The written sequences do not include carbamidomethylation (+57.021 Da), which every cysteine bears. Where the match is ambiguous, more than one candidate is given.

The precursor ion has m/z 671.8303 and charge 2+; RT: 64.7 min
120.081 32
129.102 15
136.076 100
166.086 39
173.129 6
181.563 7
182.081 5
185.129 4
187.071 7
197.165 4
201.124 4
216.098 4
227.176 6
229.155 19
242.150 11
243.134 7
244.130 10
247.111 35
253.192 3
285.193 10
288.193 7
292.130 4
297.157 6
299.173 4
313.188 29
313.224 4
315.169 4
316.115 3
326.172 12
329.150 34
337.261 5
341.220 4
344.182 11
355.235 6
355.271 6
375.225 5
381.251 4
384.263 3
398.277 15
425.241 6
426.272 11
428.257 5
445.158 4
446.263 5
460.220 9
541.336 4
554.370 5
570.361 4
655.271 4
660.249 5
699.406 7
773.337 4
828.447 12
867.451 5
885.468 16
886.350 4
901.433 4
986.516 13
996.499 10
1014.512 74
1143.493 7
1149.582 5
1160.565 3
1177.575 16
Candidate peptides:
1) KLLSQEEGEYF (very high)
Elemental formula: C61H91N13O21
Theoretical neutral mass: 1341.6452 Da
Precursor error: +0.6 ppm
Intensity explained: 56%
Backbone bonds with an ion: 7 of 10
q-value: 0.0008
Source protein: Protein kinase C beta type (PRKCB, P05771)
Residues: 276-286
Organism: Homo sapiens
Assigned peaks:
120.081	F immonium
136.076	Y immonium
166.086	y1
173.129	int(LS-CO)
187.071	int(EG)
201.124	int(LS)
216.098	int(SQ)
227.176	int(LL)
316.115	int(EEG)
329.150	y2
337.261	b3-H2O
355.271	b3
445.158	int(EEGE)
570.361	b5
699.406	b6
828.447	b7
867.451	b8-H2O
885.468	b8
986.516	a9
996.499	b9-H2O
1014.512	b9
1149.582	a10
1177.575	b10

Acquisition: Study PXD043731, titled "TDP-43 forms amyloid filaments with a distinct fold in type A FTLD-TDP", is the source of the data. The sample was sourced from Homo sapiens. The study determines cryo-EM structures of assembled TDP-43 filaments from prefrontal cortex of individuals with type A FTLD-TDP. Mass spectrometry of the sarkosyl-insoluble, pronase-treated filament fraction was used to identify post-translational modifications of assembled TDP-43. The two runs are STAGE-tip fractions of chymotryptic digests; there is no control group. The proteins were cleaved with chymotrypsin. The measurements used Orbitrap Eclipse as the mass spectrometer and HCD for fragmentation.